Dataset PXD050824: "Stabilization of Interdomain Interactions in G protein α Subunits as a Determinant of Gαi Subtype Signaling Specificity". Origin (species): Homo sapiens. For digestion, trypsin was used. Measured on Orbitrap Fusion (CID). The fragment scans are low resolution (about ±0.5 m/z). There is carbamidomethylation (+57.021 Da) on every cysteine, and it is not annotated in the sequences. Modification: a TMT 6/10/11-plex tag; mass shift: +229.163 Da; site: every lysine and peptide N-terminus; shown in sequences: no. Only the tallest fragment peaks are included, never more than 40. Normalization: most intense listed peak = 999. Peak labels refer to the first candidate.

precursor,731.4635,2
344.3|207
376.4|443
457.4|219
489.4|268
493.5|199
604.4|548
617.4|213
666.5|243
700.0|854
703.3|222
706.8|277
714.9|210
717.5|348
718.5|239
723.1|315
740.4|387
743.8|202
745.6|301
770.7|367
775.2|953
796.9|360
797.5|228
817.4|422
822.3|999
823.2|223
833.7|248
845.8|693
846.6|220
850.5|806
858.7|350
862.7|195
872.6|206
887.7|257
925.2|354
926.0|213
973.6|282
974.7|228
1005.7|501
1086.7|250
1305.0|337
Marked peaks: 376.4: y1; 489.4: y2; 617.4: y3; 745.6: y4; 858.7: y5; 1005.7: y6; 344.3: b1; 457.4: b2; 604.4: b3; 717.5: b4; 973.6: b6; 1086.7: b7
Proposed peptide: NLFIQQIK [almost certain, 99%]
PTMs: only the fixed ones; Molecular formula: C63[13C]8H118N14[15N]2O16; Monoisotopic mass: 1460.9121 Da; Error: +0.3 ppm; Intensity explained: 27%; Cleavages seen: 7 of 7; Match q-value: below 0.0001; Neutral mass: 1460.912 Da